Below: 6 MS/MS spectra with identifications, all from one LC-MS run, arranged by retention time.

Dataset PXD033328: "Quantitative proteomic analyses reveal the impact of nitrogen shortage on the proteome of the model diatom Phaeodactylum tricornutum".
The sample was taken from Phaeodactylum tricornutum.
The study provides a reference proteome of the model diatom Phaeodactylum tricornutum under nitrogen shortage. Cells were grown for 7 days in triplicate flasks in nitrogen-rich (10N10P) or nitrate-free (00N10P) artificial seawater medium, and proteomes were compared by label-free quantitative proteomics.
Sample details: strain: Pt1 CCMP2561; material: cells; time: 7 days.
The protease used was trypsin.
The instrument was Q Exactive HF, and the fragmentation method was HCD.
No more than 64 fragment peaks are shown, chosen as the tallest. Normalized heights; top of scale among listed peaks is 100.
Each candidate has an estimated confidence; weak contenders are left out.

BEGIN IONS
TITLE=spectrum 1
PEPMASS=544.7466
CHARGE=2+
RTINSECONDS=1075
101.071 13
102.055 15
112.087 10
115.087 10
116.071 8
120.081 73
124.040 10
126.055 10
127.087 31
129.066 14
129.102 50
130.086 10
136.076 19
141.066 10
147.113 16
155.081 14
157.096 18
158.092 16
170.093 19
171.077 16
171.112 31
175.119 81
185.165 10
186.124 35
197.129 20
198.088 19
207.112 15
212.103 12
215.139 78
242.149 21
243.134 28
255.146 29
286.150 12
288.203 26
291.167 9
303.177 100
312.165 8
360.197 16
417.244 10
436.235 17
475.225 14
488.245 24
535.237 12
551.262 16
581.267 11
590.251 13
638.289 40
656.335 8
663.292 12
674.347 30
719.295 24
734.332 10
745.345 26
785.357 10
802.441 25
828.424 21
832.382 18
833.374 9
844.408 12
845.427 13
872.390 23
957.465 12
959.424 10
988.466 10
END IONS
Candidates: {"QSSFGYDQR selected as M+1": 0.99}
PTMs: none | Calculated mass: 1086.4730 Da | Bond coverage: 7 of 8 | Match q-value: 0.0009 | Source protein: Myo-inositol 2-dehydrogenase putative (PHATR_3639, B5Y3B2) | Location: 244-252 | Species: Phaeodactylum tricornutum
What each peak is: 303.18 = y2, 175.12 = y1, 120.08 = F immonium, 638.29 = y5, 872.39 = y7, 136.08 = Y immonium, 198.09 = b2-H2O, 158.09 = y1-NH3, 101.07 = a1, 286.15 = y2-NH3, 535.24 = precursor-H2O^2, 581.27 = y4, 112.09 = R-NH3 immonium, 959.42 = y8, 785.36 = y6

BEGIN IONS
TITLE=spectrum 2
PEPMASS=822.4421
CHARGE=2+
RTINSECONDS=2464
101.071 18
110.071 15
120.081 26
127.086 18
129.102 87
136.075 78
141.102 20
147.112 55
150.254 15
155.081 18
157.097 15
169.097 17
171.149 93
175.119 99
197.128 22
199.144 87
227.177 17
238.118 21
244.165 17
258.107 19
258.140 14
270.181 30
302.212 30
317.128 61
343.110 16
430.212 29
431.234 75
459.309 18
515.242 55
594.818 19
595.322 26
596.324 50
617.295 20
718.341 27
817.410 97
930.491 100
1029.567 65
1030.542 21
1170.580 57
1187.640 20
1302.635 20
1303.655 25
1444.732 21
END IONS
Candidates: {"VVAADSAVIVTADQGAR selected as M+1": 0.99}
PTMs: none | Calculated mass: 1641.8686 Da | Bond coverage: 10 of 16 | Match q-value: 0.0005 | Source protein: acetate--CoA ligase (PTTT1_LOCUS20849, A0A8J9T2G7) | Location: 239-255 | Species: Phaeodactylum tricornutum
What each peak is: 930.49 = y9, 175.12 = y1, 817.41 = y8, 171.15 = a2, 199.14 = b2, 431.23 = y4, 1029.57 = y10, 270.18 = b3, 718.34 = y7, 1444.73 = y15, 1187.64 = y12, 617.30 = y6, 258.11 = internal-AAD, 101.07 = Q immonium

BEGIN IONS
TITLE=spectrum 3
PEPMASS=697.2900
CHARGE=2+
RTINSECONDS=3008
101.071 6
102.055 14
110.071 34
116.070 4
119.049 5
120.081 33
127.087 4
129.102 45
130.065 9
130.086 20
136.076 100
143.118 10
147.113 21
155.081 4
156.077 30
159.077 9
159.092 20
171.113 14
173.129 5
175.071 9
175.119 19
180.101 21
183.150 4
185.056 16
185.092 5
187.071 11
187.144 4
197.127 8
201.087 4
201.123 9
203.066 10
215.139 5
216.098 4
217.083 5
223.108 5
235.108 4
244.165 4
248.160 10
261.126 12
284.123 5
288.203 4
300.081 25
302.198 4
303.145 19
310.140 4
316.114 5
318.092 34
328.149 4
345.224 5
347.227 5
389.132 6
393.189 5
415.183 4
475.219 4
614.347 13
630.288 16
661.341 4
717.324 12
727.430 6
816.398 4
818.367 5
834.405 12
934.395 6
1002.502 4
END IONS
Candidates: {"DSDAWTSPTEFH selected as M+1": 0.99}
PTMs: none | Calculated mass: 1391.5630 Da | Bond coverage: 8 of 11 | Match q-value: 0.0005 | Source protein: Carbamoyl phosphate synthase arginine-specific large chain (PHATRDRAFT_24195, B7GEG8) | Location: 1452-1463 | Species: Phaeodactylum tricornutum
What each peak is: 318.09 = b3, 110.07 = H immonium, 120.08 = F immonium, 156.08 = y1, 300.08 = b3-H2O, 159.09 = W immonium, 303.15 = y2, 630.29 = y5, 185.06 = b2-H2O, 102.06 = E immonium, 717.32 = y6, 203.07 = b2, 175.07 = a2, 389.13 = b4, 818.37 = y7, 475.22 = internal-PTEF, 310.14 = internal-PTE-H2O, 415.18 = internal-SPTE, 328.15 = internal-PTE

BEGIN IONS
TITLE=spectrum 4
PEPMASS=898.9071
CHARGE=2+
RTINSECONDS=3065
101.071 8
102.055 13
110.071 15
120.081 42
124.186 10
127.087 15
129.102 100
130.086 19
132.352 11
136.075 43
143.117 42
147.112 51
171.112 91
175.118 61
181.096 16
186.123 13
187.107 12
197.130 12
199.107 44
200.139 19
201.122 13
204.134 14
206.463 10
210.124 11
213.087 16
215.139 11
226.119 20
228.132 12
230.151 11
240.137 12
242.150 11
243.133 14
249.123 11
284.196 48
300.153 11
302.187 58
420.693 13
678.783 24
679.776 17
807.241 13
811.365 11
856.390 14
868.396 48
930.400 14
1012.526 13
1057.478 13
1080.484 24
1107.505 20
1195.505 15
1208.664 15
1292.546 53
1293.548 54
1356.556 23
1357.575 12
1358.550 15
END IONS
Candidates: {"LGAPTPDEM[Oxidation]GFC[Carbamidomethyl]ESIR selected as M+1": 0.85}
PTMs: oxidation on M9 and carbamidomethylation on C12 | Calculated mass: 1794.7917 Da | Bond coverage: 6 of 15 | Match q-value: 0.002 | Source protein: CCT-theta (PTTT1_LOCUS34590, A0A8J9S9C1) | Location: 321-336 | Species: Phaeodactylum tricornutum
What each peak is: 171.11 = b2, 175.12 = y1, 868.40 = y7, 120.08 = F immonium, 143.12 = a2, 678.78 = y11^2, 1356.56 = y11, 226.12 = internal-GAP, 1195.51 = y10-CH4SO, 102.06 = E immonium, 1357.58 = b13-CH4SO, 811.37 = y6, 242.15 = b3

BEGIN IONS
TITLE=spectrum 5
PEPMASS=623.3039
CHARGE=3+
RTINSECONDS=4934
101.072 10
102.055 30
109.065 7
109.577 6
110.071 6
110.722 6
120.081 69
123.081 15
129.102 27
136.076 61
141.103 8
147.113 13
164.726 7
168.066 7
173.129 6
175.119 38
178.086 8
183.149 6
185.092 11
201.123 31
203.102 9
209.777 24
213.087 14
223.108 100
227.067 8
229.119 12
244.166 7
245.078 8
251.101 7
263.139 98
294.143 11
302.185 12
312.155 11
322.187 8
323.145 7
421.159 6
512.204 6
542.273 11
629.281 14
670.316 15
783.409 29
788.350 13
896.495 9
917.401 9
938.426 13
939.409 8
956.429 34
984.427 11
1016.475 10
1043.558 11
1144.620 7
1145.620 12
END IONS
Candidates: {"SYEDEVTFLLQTHER selected as M+1": 0.99}
PTMs: none | Calculated mass: 1865.8796 Da | Bond coverage: 8 of 14 | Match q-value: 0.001 | Source protein: Methyltransferase domain-containing protein (PTTT1_LOCUS49515, A0A8J9TMI9) | Location: 83-97 | Species: Phaeodactylum tricornutum
What each peak is: 223.11 = a2, 120.08 = F immonium, 136.08 = Y immonium, 175.12 = y1, 102.06 = E immonium, 783.41 = y6, 670.32 = y5, 1145.62 = y9 iso1, 542.27 = y4, 1043.56 = y8, 101.07 = Q immonium, 896.50 = y7, 251.10 = b2, 1144.62 = y9, 110.07 = H immonium

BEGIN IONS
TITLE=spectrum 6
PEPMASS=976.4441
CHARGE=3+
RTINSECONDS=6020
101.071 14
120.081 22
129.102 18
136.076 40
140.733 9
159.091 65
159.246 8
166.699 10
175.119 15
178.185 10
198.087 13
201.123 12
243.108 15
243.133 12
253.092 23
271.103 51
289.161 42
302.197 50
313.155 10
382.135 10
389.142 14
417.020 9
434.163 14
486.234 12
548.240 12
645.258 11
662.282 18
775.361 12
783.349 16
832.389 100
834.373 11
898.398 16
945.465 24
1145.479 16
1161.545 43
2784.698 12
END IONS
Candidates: {"DKNQVYQDTEDEWLSELGLNSGDGGR selected as M+2": 0.90}
PTMs: none | Calculated mass: 2924.3060 Da | Bond coverage: 9 of 25 | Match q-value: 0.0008 | Source protein: RRM domain-containing protein (PHATRDRAFT_42754, B7FPE9) | Location: 148-173 | Species: Phaeodactylum tricornutum
What each peak is: 832.39 = y9, 159.09 = W immonium, 1161.55 = y12, 289.16 = y3, 136.08 = Y immonium, 945.47 = y10, 662.28 = y7, 175.12 = y1, 243.11 = internal-NQ, 101.07 = Q immonium, 243.13 = internal-EL, 548.24 = y6, 775.36 = y8, 201.12 = internal-LS, 486.23 = b4, 645.26 = y7-NH3